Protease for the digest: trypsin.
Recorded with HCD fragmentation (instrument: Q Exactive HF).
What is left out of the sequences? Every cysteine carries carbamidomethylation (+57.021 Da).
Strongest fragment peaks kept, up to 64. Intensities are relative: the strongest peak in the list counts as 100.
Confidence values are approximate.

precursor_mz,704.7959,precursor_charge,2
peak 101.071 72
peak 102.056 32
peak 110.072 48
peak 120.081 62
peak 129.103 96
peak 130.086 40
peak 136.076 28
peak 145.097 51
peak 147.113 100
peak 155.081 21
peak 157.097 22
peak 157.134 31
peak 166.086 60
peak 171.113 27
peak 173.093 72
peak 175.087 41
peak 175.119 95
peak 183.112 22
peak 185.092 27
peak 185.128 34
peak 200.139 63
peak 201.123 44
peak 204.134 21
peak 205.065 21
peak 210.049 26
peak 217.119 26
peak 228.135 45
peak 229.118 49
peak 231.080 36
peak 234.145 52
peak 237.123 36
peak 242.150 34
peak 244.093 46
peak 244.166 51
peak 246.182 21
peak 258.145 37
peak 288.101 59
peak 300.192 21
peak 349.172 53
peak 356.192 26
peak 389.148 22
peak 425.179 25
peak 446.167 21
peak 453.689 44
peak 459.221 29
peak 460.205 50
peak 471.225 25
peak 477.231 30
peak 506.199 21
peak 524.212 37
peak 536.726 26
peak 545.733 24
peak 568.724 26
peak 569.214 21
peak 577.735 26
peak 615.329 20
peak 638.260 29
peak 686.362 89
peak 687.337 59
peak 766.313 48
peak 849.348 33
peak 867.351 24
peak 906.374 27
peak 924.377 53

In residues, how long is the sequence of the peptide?
Peptide length = 13 residues.

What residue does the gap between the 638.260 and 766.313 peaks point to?
The peaks are 128.053 apart, matching glutamine (Q) with residue mass 128.059.

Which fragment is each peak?
166.086	y1 +F
237.123	y2 +A
524.212	b5
638.260	b6 +N
766.313	b7 +Q
867.351	b8 +T
924.377	b9 +G
506.199	b5-H2O
849.348	b8-H2O
425.179	b8-H2O++
906.374	b9-H2O
453.689	b9-H2O++
577.735	b11-H2O++
102.056	a1
173.093	a2
101.071	immonium Q
110.072	immonium H
120.081	immonium F

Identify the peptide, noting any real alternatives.
EADHANQTGM(+15.99)TAF [secure]